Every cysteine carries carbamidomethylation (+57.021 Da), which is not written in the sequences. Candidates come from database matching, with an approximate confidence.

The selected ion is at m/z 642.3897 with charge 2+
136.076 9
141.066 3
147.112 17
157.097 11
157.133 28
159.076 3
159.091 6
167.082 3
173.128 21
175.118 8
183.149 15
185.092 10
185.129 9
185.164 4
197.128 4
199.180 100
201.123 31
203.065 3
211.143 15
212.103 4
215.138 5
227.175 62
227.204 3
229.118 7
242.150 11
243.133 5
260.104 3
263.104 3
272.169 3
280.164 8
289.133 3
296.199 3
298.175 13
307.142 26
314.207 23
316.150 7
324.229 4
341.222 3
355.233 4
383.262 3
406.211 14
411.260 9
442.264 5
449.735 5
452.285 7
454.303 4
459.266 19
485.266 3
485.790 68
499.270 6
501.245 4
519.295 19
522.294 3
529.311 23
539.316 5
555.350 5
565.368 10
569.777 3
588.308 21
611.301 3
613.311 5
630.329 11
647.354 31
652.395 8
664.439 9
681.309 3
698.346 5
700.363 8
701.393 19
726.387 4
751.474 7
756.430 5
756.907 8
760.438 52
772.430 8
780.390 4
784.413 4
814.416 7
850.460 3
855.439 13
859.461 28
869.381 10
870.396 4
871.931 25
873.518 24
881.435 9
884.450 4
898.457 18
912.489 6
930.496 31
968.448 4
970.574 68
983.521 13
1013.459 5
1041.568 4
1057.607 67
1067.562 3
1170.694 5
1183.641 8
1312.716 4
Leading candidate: LLSPLLQIVCK
Match confidence: near certain
Modifications: only the fixed ones
Mass error: -2.7 ppm
Explained intensity: 59%
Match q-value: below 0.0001
Precursor neutral mass: 1282.765 Da
Order not fixed by the main ion series: none
Peak annotations: y1 at 147.112, y2 at 307.142, y3 at 406.211, y4 at 519.295, y5 at 647.354, y6 at 760.438, y7 at 873.518, y8 at 970.574, y8++ at 485.790, y9 at 1057.607, y9++ at 529.311, y10 at 1170.694, b2 at 227.175, b3 at 314.207, b4 at 411.260, y2-H2O at 289.133, y5-NH3 at 630.329, b3-H2O at 296.199, a2 at 199.180, a4 at 383.262, SP-CO internal at 157.097, SP-H2O internal at 167.082, PL-CO internal at 183.149, SP internal at 185.092, PL internal at 211.143, LQ internal at 242.150, VC internal at 260.104, LSP-H2O internal at 280.164, LSP internal at 298.175, PLL internal at 324.229, LLQ internal at 355.233, PLLQ internal at 452.285, LQIV internal at 454.303, QIVC internal at 501.245, PLLQI internal at 565.368, PLLQIV internal at 664.439
Likely also present: TVLQIDNNVASALEGINR (3+, m/z 643.01): y1 at 175.118, b2 at 201.123, b4 at 442.264, y4 at 459.266, b5 at 555.350, y5 at 588.308, y6 at 701.393, y7 at 772.430, y8 at 859.461, b8 at 898.457, y9 at 930.496

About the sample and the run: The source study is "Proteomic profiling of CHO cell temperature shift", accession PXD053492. Organism: Cricetulus griseus. The study asks how lowering culture temperature changes the proteome of a monoclonal antibody-producing CHO-K1 cell line. Shake-flask cultures were grown at 37 °C, and after 48 h some flasks were shifted to 31 °C while the others stayed at 37 °C. Cells were sampled for label-free LC-MS/MS proteomics. Recorded for this sample: strain: CHO-K1 (monoclonal antibody producing); material: cells; medium: SFM-II; treatment: 37 °C (no shift). Protein cleavage by trypsin. Tandem mass spectra were obtained on Orbitrap Eclipse by means of HCD fragmentation.